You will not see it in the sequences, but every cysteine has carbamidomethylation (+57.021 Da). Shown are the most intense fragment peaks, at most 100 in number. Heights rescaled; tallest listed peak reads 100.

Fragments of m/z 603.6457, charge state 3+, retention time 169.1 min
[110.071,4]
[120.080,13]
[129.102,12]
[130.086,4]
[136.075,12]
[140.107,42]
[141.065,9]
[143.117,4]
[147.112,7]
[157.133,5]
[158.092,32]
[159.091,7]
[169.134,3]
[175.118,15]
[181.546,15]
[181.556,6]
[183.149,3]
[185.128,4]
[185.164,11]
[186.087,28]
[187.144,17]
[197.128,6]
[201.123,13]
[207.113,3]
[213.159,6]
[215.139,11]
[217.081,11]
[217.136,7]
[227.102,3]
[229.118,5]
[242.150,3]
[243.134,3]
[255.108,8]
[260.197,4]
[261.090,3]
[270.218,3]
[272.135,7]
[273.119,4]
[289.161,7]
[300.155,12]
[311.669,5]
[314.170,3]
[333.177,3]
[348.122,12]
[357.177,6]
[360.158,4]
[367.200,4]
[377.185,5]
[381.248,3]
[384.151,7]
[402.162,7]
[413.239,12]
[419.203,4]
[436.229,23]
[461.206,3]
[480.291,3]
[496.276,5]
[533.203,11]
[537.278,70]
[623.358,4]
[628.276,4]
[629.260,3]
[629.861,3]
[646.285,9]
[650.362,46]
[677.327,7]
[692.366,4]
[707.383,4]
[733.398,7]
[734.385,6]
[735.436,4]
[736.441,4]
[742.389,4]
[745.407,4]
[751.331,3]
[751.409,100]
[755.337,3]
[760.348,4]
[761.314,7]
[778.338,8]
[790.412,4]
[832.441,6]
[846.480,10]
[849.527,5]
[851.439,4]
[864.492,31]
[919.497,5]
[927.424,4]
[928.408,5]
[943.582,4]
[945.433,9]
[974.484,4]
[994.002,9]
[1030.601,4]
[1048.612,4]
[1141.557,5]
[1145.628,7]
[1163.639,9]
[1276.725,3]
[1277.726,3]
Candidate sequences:
1. NASEMIDK[+56.0262]LTLTFNR (0.90)
Intensity explained: 68%; Bonds covered: 13 of 14; Species: Homo sapiens; Order not fixed by the main ion series: N1-A2
Ions assigned: 175.118 -> y1, 289.161 -> y2, 436.229 -> y3, 537.278 -> y4, 650.362 -> y5, 751.409 -> y6, 864.492 -> y7, 1048.612 -> y8, 1163.639 -> y9, 1276.725 -> y10, 186.087 -> b2, 273.119 -> b3, 402.162 -> b4, 533.203 -> b5, 646.285 -> b6, 761.314 -> b7, 945.433 -> b8, 272.135 -> y2-NH3, 419.203 -> y3-NH3, 733.398 -> y6-H2O, 734.385 -> y6-NH3, 367.200 -> y6-H2O^2, 846.480 -> y7-H2O, 1030.601 -> y8-H2O, 1145.628 -> y9-H2O, 629.861 -> y10-H2O^2, 255.108 -> b3-H2O, 384.151 -> b4-H2O, 628.276 -> b6-H2O, 629.260 -> b6-NH3, 927.424 -> b8-H2O, 928.408 -> b8-NH3, 1141.557 -> b10-H2O, 158.092 -> a2, 187.144 -> internal-LT-CO, 197.128 -> internal-LT-H2O, 201.123 -> internal-ID-CO, 215.139 -> internal-LT, 217.081 -> internal-SE, 229.118 -> internal-ID, 261.090 -> internal-EM, 300.155 -> internal-DK[+56.0262], 348.122 -> internal-SEM, 360.158 -> internal-MID, 413.239 -> internal-IDK[+56.0262], 461.206 -> internal-SEMI, 120.080 -> immonium F, 1277.726 -> y10+i

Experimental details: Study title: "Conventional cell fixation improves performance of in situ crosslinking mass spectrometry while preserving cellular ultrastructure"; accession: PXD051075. Species in the dataset: Escherichia coli and Homo sapiens. Cleaved with trypsin. The mass spectrometer used was Orbitrap Eclipse, with HCD as the fragmentation method.